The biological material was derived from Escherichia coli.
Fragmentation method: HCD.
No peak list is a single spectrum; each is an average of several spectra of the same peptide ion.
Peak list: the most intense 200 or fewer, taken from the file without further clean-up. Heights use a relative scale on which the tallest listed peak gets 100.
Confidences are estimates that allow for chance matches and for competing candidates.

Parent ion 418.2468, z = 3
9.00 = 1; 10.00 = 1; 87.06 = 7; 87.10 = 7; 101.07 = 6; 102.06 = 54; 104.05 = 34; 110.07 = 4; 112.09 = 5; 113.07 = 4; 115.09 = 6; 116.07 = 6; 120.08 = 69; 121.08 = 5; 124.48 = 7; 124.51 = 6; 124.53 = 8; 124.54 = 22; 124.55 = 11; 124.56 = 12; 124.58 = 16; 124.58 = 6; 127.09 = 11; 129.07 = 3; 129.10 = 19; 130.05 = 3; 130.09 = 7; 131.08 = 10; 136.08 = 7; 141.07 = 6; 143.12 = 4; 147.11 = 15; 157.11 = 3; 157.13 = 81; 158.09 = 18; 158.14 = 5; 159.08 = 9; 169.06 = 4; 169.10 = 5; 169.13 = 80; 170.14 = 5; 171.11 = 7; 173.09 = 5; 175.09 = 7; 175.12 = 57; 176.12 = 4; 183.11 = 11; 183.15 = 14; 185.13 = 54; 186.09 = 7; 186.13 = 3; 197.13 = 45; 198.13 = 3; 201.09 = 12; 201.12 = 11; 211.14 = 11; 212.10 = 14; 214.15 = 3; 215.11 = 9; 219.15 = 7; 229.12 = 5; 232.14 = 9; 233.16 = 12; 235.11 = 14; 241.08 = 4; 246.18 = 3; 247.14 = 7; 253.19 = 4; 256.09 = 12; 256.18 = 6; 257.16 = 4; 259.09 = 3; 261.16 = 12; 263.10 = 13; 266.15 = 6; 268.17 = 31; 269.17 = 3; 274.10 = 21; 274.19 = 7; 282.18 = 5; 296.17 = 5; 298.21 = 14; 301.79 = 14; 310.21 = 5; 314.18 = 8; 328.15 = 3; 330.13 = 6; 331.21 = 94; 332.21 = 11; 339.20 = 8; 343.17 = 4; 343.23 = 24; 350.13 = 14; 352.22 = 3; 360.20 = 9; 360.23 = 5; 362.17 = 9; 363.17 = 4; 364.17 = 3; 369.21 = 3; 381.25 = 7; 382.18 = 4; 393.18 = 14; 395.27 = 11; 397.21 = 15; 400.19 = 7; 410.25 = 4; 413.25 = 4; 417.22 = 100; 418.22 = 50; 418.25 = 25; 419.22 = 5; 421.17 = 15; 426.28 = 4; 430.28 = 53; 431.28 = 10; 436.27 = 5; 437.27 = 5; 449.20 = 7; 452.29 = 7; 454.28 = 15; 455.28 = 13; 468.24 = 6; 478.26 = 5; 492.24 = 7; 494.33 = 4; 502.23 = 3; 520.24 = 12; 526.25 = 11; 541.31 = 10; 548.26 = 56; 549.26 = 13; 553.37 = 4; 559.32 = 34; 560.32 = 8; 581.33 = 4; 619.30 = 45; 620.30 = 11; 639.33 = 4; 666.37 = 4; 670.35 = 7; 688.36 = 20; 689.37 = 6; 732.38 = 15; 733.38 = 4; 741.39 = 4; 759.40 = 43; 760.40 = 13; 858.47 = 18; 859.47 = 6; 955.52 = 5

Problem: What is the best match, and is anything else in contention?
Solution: AIIPVAEEVGVR - 99%

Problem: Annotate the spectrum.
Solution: 102.06 immonium E, 112.09 immonium R-17, 157.11 y1-18, 157.13 a2, 158.09 y1-17, 158.14 a2 M+1, 175.12 y1, 176.12 y1 M+1, 185.13 b2, 186.13 b2 M+1, 256.18 y2-18, 257.16 y2-17, 268.17 internal PVA, 269.17 internal PVA M+1, 274.19 y2, 298.21 b3, 310.21 internal IPV, 314.18 y3-17, 330.13 internal AEE, 331.21 y3, 332.21 y3 M+1, 381.25 internal IPVA, 395.27 b4, 397.21 internal PVAE, 413.25 y4-17, 418.25 precursor(3+), 430.28 y4, 431.28 y4 M+1, 478.26 y9(2+), 494.33 b5, 526.25 internal PVAEE, 541.31 y5-18, 559.32 y5, 560.32 y5 M+1, 670.35 y6-18, 688.36 y6, 689.37 y6 M+1, 741.39 y7-18, 759.40 y7, 760.40 y7 M+1, 858.47 y8, 859.47 y8 M+1, 955.52 y9

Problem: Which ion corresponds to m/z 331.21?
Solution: The ion observed at m/z 331.21 is y3. It represents the last 3 residues (GVR), charge 1+.

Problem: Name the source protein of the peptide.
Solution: Mannonate dehydratase (uxuA, P24215), residues 218 to 229.

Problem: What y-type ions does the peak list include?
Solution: y1, y2, y3, y4, y5, y6, y7, y8 and y9.

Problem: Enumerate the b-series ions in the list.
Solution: b2, b3, b4 and b5.